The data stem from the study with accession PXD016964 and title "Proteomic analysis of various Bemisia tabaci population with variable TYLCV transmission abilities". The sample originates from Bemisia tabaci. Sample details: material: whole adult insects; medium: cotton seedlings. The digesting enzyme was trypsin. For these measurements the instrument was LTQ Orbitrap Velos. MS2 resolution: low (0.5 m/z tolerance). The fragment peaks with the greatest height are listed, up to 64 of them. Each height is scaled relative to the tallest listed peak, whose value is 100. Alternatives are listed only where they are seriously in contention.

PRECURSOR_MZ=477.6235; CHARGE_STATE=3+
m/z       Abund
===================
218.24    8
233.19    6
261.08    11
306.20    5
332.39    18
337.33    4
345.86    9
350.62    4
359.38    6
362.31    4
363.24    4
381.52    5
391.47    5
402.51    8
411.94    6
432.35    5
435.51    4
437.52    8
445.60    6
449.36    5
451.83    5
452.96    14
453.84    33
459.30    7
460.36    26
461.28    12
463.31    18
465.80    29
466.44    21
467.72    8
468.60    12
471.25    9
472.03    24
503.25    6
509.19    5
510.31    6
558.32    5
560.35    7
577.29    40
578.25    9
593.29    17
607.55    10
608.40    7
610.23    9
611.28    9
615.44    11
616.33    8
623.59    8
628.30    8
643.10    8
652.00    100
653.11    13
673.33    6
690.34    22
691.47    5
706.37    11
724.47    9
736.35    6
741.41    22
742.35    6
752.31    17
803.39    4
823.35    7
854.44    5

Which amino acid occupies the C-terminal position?
K, lysine.

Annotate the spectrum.
463.31 y4
577.29 y5
690.34 y6
345.86 y6++
803.39 y7
452.96 y8++
623.59 y11++
652.00 y12++
628.30 b6
741.41 b7
854.44 b8
578.25 y5 M+1
691.47 y6 M+1
742.35 b7 M+1

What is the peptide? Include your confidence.
KGDILTLLNSTKK (99%)

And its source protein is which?
SH3 domain-containing protein (BEMITA_LOCUS3371, A0A9P0CBB6), residues 1073 to 1085.

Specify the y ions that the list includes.
y4, y5, y6, y7, y8, y11 and y12.

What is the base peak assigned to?
The peak at m/z 652.00 is the ion y12++, which here means the last 12 residues (GDILTLLNSTKK), charge 2+.